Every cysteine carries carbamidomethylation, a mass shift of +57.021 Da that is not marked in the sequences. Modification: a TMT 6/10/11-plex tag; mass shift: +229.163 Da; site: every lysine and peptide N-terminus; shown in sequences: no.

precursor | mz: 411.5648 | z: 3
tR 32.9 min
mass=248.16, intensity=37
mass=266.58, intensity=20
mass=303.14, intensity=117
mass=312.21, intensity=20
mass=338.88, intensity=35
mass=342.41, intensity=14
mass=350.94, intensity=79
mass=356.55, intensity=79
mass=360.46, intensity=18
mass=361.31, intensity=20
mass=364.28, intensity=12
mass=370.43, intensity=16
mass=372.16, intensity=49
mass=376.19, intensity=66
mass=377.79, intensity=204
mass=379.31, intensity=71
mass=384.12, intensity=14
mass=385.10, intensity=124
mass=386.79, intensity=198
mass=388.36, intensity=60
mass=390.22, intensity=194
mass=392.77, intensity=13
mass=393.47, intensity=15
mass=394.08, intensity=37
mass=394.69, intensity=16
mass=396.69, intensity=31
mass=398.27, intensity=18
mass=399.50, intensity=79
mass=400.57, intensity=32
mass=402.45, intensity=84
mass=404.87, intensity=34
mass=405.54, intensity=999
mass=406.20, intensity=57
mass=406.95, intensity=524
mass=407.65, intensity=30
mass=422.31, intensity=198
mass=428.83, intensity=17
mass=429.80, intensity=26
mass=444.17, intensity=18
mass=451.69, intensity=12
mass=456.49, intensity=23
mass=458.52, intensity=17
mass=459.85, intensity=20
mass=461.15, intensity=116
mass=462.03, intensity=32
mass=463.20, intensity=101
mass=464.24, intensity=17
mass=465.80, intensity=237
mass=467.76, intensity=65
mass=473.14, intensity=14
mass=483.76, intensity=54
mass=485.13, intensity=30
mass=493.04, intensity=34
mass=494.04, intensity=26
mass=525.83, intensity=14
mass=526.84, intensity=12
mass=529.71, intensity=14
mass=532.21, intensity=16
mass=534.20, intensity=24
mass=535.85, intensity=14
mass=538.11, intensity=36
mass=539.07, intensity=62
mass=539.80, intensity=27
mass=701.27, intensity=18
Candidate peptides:
1) DVLGSAASGAR (prob. 99%)
Modifications: only the fixed ones
Chemical formula: C48[13C]4H90N15[15N]O18
Monoisotopic mass: 1231.6724 Da
Explained intensity: 46%
Bonds covered: 4 of 10
Measured neutral mass: 1231.673 Da
Assignments: 266.58 (y6 2+); 303.14 (y3); 372.16 (y4-H2O); 377.79 (b6-H2O 2+); 390.22 (y4); 405.54 (prec-H2O 3+); 422.31 (b7 2+); 461.15 (y5); 462.03 (y5 isotope); 465.80 (b8 2+)

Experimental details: Sample organism: Mus musculus. Peptides were generated by digestion with trypsin. Fragmentation | CID. Fragment tolerance: 0.5 m/z.